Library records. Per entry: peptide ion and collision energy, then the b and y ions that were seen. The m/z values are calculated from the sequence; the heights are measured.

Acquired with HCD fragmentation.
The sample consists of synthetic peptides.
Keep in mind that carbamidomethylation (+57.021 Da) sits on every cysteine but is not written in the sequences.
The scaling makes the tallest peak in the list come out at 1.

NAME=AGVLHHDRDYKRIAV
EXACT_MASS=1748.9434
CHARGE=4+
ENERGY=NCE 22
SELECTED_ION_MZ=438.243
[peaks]
118.086 : 0.01 <y(1)>,
129.066 : 0.03 <b(2)>,
189.123 : 0.01 <y(2)>,
228.134 : 0.02 <b(3)>,
239.642 : 0.01 <b(5)++>,
293.705 : 0.01 <y(5)++>,
340.870 : 0.01 <y(8)+++>,
341.218 : 0.01 <b(4)>,
375.237 : 0.23 <y(6)++>,
424.898 : 0.03 <y(10)+++>,
458.309 : 0.01 <y(4)>,
470.585 : 0.09 <y(11)+++>,
478.277 : 0.01 <b(5)>,
483.588 : 0.01 <b(12)+++>,
501.249 : 0.21 <b(9)++>,
508.279 : 0.23 <y(12)+++>,
510.801 : 0.01 <y(8)++>,
521.283 : 0.01 <b(13)+++>,
541.302 : 0.29 <y(13)+++>,
544.962 : 0.02 <b(14)+++>,
560.309 : 1.00 <y(14)+++>,
568.315 : 0.01 <y(9)++>,
586.404 : 0.01 <y(5)>,
636.844 : 0.03 <y(10)++>,
705.373 : 0.02 <y(11)++>,
730.363 : 0.01 <b(7)>,
749.467 : 0.01 <y(6)>,
761.916 : 0.01 <y(12)++>,
864.494 : 0.01 <y(7)>
END

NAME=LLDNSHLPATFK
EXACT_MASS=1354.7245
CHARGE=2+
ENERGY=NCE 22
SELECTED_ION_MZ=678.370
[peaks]
147.113 : 0.19 <y(1)>,
227.175 : 0.20 <b(2)>,
294.181 : 0.23 <y(2)>,
342.202 : 0.10 <b(3)>,
395.229 : 0.12 <y(3)>,
407.235 : 0.03 <y(7)++>,
450.751 : 0.01 <y(8)++>,
456.245 : 0.07 <b(4)>,
466.266 : 0.04 <y(4)>,
507.772 : 0.38 <y(9)++>,
531.783 : 0.01 <b(10)++>,
543.277 : 0.10 <b(5)>,
563.319 : 1.00 <y(5)>,
565.285 : 0.94 <y(10)++>,
605.317 : 0.02 <b(11)++>,
621.828 : 0.40 <y(11)++>,
676.403 : 0.33 <y(6)>,
680.336 : 0.24 <b(6)>,
793.420 : 0.70 <b(7)>,
813.462 : 0.26 <y(7)>,
890.473 : 0.02 <b(8)>,
900.494 : 0.13 <y(8)>,
961.510 : 0.07 <b(9)>,
1014.537 : 0.08 <y(9)>,
1062.558 : 0.10 <b(10)>,
1129.564 : 0.24 <y(10)>,
1209.626 : 0.12 <b(11)>,
1242.648 : 0.02 <y(11)>
END

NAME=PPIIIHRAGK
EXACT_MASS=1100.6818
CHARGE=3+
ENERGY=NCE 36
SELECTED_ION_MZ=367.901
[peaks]
147.113 : 0.05 <y(1)>,
195.113 : 0.04 <b(2)>,
204.134 : 0.04 <y(2)>,
275.171 : 0.08 <y(3)>,
284.669 : 0.19 <y(5)++>,
308.197 : 0.09 <b(3)>,
341.211 : 0.15 <y(6)++>,
397.753 : 0.09 <y(7)++>,
421.281 : 0.12 <b(4)>,
431.272 : 0.22 <y(4)>,
454.295 : 0.03 <y(8)++>,
502.822 : 0.02 <y(9)++>,
568.331 : 0.88 <y(5)>,
681.415 : 0.96 <y(6)>,
794.500 : 1.00 <y(7)>,
907.584 : 0.25 <y(8)>
END

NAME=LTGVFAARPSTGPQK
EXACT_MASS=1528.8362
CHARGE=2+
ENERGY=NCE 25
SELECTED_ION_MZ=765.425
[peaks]
147.113 : 0.23 <y(1)>,
215.139 : 0.19 <b(2)>,
272.160 : 0.20 <b(3)>,
275.171 : 0.03 <y(2)>,
371.229 : 0.26 <b(4)>,
372.224 : 0.20 <y(3)>,
429.246 : 0.22 <y(4)>,
506.780 : 0.08 <y(10)++>,
518.297 : 0.10 <b(5)>,
530.293 : 0.09 <y(5)>,
579.817 : 0.04 <b(12)++>,
580.315 : 0.39 <y(11)++>,
589.334 : 0.06 <b(6)>,
629.849 : 0.11 <y(12)++>,
658.359 : 0.75 <y(13)++>,
660.372 : 0.04 <b(7)>,
692.373 : 0.07 <b(14)++>,
708.883 : 0.49 <y(14)++>,
714.378 : 0.55 <y(7)>,
816.473 : 0.60 <b(8)>,
870.479 : 0.21 <y(8)>,
941.516 : 0.36 <y(9)>,
1000.557 : 0.09 <b(10)>,
1012.553 : 0.41 <y(10)>,
1101.605 : 0.12 <b(11)>,
1158.627 : 0.22 <b(12)>,
1159.622 : 1.00 <y(11)>,
1315.712 : 0.22 <y(13)>,
1383.738 : 0.20 <b(14)>
END

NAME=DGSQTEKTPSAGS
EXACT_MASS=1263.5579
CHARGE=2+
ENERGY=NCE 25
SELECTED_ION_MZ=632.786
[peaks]
106.050 : 0.06 <y(1)>,
163.071 : 0.41 <y(2)>,
173.056 : 0.14 <b(2)>,
234.108 : 0.15 <y(3)>,
260.088 : 0.18 <b(3)>,
321.140 : 0.05 <y(4)>,
388.146 : 0.19 <b(4)>,
418.193 : 0.92 <y(5)>,
424.193 : 0.02 <b(8)++>,
472.720 : 0.03 <b(9)++>,
489.194 : 0.21 <b(5)>,
503.246 : 0.15 <y(10)++>,
516.236 : 0.10 <b(10)++>,
519.241 : 0.22 <y(6)>,
546.762 : 0.07 <y(11)++>,
551.754 : 0.22 <b(11)++>,
575.273 : 0.03 <y(12)++>,
580.265 : 0.31 <b(12)++>,
618.237 : 0.14 <b(6)>,
647.336 : 0.46 <y(7)>,
746.332 : 0.09 <b(7)>,
776.378 : 0.56 <y(8)>,
847.379 : 0.72 <b(8)>,
877.426 : 1.00 <y(9)>,
944.432 : 0.02 <b(9)>,
1005.485 : 0.09 <y(10)>,
1031.464 : 0.28 <b(10)>,
1102.501 : 0.27 <b(11)>,
1159.523 : 0.05 <b(12)>
END

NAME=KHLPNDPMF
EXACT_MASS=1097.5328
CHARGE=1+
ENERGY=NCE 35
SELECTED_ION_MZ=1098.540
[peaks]
266.161 : 0.30 <b(2)>,
297.127 : 0.12 <y(2)>,
379.245 : 0.95 <b(3)>,
394.180 : 0.85 <y(3)>,
509.206 : 0.30 <y(4)>,
590.341 : 0.06 <b(5)>,
623.249 : 0.03 <y(5)>,
705.368 : 0.68 <b(6)>,
720.302 : 1.00 <y(6)>,
833.386 : 0.32 <y(7)>,
933.461 : 0.05 <b(8)>,
970.445 : 0.10 <y(8)>
END

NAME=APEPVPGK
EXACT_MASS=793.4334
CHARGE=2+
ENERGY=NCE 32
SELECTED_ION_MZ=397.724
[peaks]
147.113 : 0.23 <y(1)>,
169.097 : 0.19 <b(2)>,
204.134 : 0.10 <y(2)>,
249.158 : 0.03 <y(5)++>,
298.140 : 0.03 <b(3)>,
301.187 : 1.00 <y(3)>,
362.205 : 0.18 <y(7)++>,
497.308 : 0.38 <y(5)>,
626.351 : 0.04 <y(6)>
END

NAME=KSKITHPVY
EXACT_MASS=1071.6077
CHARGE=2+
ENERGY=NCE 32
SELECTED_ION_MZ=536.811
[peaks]
182.081 : 0.10 <y(1)>,
216.134 : 0.17 <b(2)>,
281.150 : 0.14 <y(2)>,
344.229 : 0.07 <b(3)>,
348.214 : 0.14 <b(6)++>,
378.202 : 0.72 <y(3)>,
396.740 : 0.47 <b(7)++>,
429.248 : 0.06 <y(7)++>,
446.274 : 0.70 <b(8)++>,
457.313 : 0.04 <b(4)>,
515.261 : 0.11 <y(4)>,
558.361 : 0.05 <b(5)>,
616.309 : 0.10 <y(5)>,
695.420 : 1.00 <b(6)>,
729.393 : 0.14 <y(6)>,
857.488 : 0.21 <y(7)>,
944.520 : 0.46 <y(8)>
END

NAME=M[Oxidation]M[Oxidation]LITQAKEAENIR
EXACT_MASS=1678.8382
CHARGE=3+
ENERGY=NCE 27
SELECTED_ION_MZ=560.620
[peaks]
175.119 : 0.04 <y(1)>,
295.078 : 0.21 <b(2)>,
402.246 : 0.04 <y(3)>,
408.162 : 0.11 <b(3)>,
430.235 : 0.07 <y(7)++>,
465.754 : 0.06 <y(8)++>,
521.246 : 0.05 <b(4)>,
529.783 : 0.08 <y(9)++>,
531.289 : 0.06 <y(4)>,
539.767 : 0.03 <b(9)++>,
580.307 : 0.61 <y(10)++>,
602.326 : 0.15 <y(5)>,
622.294 : 0.01 <b(5)>,
636.849 : 0.95 <y(11)++>,
693.391 : 1.00 <y(12)++>,
731.368 : 0.31 <y(6)>,
750.352 : 0.01 <b(6)>,
766.909 : 0.16 <y(13)++>,
821.390 : 0.05 <b(7)>,
859.463 : 0.08 <y(7)>,
930.500 : 0.07 <y(8)>,
1058.559 : 0.01 <y(9)>,
1159.607 : 0.03 <y(10)>
END

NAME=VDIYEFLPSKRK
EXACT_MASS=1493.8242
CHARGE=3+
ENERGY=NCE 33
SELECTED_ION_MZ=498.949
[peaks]
147.113 : 0.01 <y(1)>,
215.103 : 0.31 <b(2)>,
259.674 : 0.01 <y(4)++>,
303.214 : 0.03 <y(2)>,
308.200 : 0.17 <y(5)++>,
328.187 : 0.04 <b(3)>,
364.742 : 0.04 <y(6)++>,
431.309 : 0.02 <y(3)>,
438.277 : 0.10 <y(7)++>,
502.798 : 0.19 <y(8)++>,
518.341 : 0.06 <y(4)>,
584.330 : 0.53 <y(9)++>,
615.394 : 1.00 <y(5)>,
620.293 : 0.01 <b(5)>,
640.872 : 0.26 <y(10)++>,
698.385 : 0.31 <y(11)++>,
728.478 : 0.18 <y(6)>,
767.361 : 0.01 <b(6)>,
875.546 : 0.22 <y(7)>,
1004.589 : 0.14 <y(8)>,
1167.652 : 0.06 <y(9)>
END

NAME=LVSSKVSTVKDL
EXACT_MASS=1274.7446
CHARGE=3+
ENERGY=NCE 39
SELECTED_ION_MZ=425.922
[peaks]
132.102 : 0.33 <y(1)>,
188.116 : 0.02 <y(3)++>,
213.160 : 0.28 <b(2)>,
247.129 : 0.35 <y(2)>,
300.192 : 0.02 <b(3)>,
375.224 : 1.00 <y(3)>,
387.224 : 0.10 <b(4)>,
445.271 : 0.04 <y(8)++>,
474.292 : 0.14 <y(4)>,
515.319 : 0.12 <b(5)>,
575.340 : 0.07 <y(5)>,
662.372 : 0.21 <y(6)>,
761.440 : 0.12 <y(7)>,
889.535 : 0.02 <y(8)>,
1063.599 : 0.02 <y(10)>
END

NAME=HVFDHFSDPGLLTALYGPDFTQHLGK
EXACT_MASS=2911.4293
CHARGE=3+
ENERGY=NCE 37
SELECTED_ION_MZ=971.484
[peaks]
147.113 : 0.04 <y(1)>,
204.134 : 0.11 <y(2)>,
237.135 : 0.28 <b(2)>,
317.218 : 0.10 <y(3)>,
318.648 : 0.02 <b(5)++>,
384.203 : 0.03 <b(3)>,
392.182 : 0.03 <b(6)++>,
435.698 : 0.04 <b(7)++>,
454.277 : 0.26 <y(4)>,
493.212 : 0.40 <b(8)++>,
499.230 : 0.13 <b(4)>,
521.769 : 0.05 <y(9)++>,
541.738 : 0.06 <b(9)++>,
550.280 : 0.05 <y(10)++>,
570.249 : 1.00 <b(10)++>,
582.336 : 0.07 <y(5)>,
626.791 : 0.59 <b(11)++>,
631.812 : 0.01 <y(11)++>,
636.289 : 0.13 <b(5)>,
683.333 : 0.16 <b(12)++>,
733.857 : 0.07 <b(13)++>,
769.375 : 0.02 <b(14)++>,
783.357 : 0.22 <b(6)>,
830.452 : 0.13 <y(7)>,
870.389 : 0.07 <b(7)>,
945.479 : 0.05 <y(8)>,
985.416 : 0.56 <b(8)>,
1042.532 : 0.17 <y(9)>,
1099.553 : 0.29 <y(10)>,
1139.490 : 0.19 <b(10)>,
1252.575 : 0.17 <b(11)>,
1262.616 : 0.16 <y(11)>,
1365.659 : 0.03 <b(12)>,
1375.700 : 0.05 <y(12)>,
1446.738 : 0.04 <y(13)>,
1537.743 : 0.01 <b(14)>,
1547.785 : 0.04 <y(14)>,
1650.828 : 0.01 <b(15)>
END